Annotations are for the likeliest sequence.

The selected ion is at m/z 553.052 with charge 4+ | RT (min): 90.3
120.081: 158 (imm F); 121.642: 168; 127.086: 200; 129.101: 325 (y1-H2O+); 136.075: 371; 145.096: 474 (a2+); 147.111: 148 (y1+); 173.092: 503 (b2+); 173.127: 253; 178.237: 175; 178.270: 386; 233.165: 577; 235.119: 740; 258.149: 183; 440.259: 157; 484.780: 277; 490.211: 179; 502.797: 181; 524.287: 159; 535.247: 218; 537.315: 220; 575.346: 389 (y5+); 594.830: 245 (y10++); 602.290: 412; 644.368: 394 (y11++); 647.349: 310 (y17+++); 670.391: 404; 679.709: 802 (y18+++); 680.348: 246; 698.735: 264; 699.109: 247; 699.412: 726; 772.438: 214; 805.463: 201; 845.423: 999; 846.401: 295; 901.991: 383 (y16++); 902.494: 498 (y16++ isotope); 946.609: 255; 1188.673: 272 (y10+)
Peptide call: ATPHISDSIVNEEKLPFLAK (strong)
Mods: none; Theoretical neutral mass: 2208.1790 Da; Share of listed intensity explained: 36%; Order not fixed by the main ion series: A1-T2, I5-I9, N11-L15, P16-A19

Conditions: Conditions of this sample: organism: Saccharomyces cerevisiae. Cleaved with trypsin. Fragmentation method: HCD.